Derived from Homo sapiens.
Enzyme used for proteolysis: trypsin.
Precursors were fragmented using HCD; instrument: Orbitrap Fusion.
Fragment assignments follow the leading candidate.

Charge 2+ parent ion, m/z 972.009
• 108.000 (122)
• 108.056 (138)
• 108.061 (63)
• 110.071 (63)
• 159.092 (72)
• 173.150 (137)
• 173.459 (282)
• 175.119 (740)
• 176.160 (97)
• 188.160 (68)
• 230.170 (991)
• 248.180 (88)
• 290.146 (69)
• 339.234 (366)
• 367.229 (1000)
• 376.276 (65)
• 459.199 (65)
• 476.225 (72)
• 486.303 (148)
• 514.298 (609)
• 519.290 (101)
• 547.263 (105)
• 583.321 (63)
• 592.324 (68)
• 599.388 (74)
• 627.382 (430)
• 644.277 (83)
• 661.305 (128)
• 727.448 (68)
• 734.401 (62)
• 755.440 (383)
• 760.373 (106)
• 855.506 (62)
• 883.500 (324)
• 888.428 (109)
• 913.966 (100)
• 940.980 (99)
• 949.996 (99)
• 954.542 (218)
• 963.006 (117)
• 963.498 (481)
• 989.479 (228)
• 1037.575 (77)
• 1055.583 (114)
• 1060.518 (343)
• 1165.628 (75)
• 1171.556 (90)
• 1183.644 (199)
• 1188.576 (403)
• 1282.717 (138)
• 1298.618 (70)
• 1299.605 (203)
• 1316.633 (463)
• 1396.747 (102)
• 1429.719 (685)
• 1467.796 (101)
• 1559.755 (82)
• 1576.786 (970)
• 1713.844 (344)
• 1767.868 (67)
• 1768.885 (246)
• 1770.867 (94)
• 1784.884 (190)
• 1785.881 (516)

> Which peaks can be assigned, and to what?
{"Imm-H": 110.071, "Imm-W": 159.092, "y1": 175.119, "cleaved tag": 230.170, "y2": 290.146, "a1": 339.234, "b1": 367.229, "y3-NH3": 459.199, "y3": 476.225, "a2": 486.303, "b2": 514.298, "b7-H2O^2": 519.290, "y4": 547.263, "b8-H2O^2": 583.321, "b8^2": 592.324, "a3": 599.388, "b3": 627.382, "y5-NH3": 644.277, "y5": 661.305, "a4": 727.448, "b11^2": 734.401, "b4": 755.440, "y6": 760.373, "a5": 855.506, "b5": 883.500, "y7": 888.428, "b6": 954.542, "prec-H2O^2": 963.006, "prec-NH3^2": 963.498, "y8": 989.479, "b7-H2O": 1037.575, "b7": 1055.583, "y9": 1060.518, "b8-H2O": 1165.628, "y10-NH3": 1171.556, "b8": 1183.644, "y10": 1188.576, "b9": 1282.717, "y11-H2O": 1298.618, "y11-NH3": 1299.605, "y11": 1316.633, "b10": 1396.747, "y12": 1429.719, "b11": 1467.796, "y13-NH3": 1559.755, "y13": 1576.786, "b13": 1768.885}

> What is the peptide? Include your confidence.
(+229.16)-HFLQQATQVNAWDR
Reliability: 99%